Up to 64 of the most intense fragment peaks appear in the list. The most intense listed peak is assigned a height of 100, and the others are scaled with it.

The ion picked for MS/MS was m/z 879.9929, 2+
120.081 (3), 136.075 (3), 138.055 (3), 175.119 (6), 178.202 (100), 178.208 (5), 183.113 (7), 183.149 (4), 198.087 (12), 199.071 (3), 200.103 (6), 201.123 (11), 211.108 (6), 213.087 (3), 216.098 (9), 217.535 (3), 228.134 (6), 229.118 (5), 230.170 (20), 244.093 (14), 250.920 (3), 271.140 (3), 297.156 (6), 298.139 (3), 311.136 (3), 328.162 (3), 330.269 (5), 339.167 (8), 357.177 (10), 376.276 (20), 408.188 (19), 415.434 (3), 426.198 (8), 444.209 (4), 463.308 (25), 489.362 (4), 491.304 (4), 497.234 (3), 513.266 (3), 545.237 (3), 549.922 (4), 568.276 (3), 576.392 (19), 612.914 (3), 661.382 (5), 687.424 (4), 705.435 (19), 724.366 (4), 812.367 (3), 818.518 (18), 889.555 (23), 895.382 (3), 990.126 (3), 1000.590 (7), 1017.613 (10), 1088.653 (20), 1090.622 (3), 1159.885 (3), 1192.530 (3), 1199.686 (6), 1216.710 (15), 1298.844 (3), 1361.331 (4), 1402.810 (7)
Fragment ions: {"y1": 376.276, "y2": 463.308, "y3": 576.392, "y4": 705.435, "y5": 818.518, "y6": 889.555, "y7": 1017.613, "y8": 1088.653, "y9": 1216.710, "y11": 1402.810, "b2": 229.118, "b3": 357.177, "b4": 444.209, "y4-18": 687.424, "y7-17": 1000.590, "y9-17": 1199.686, "b2-18": 211.108, "b3-18": 339.167, "b4-18": 426.198, "b7-18": 724.366, "a2": 201.123, "int QS-18": 198.087, "int QA": 200.103, "int QS": 216.098, "int VQ": 228.134, "int AQA": 271.140, "int QAQ": 328.162, "intact tag": 230.170}
Possible sequences:
* EVQSVQAQALELSK(tmt) | 99%
Calculated monoisotopic mass: 1757.9726 Da
Explained intensity: 55%
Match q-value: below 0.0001
Measured neutral mass: 1757.971 Da

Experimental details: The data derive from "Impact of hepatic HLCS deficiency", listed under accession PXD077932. Sample organism: Mus musculus. Recorded for this sample: run type: fraction series; material: liver; genotype: Hlcs floxed; time: 24 h fasted; tmt mix: eGFP-injected control and iCre-injected Hlcs liver knockout; fraction: 20. Peptides were generated by digestion with trypsin. Fragmentation: HCD; instrument: Orbitrap Fusion Lumos.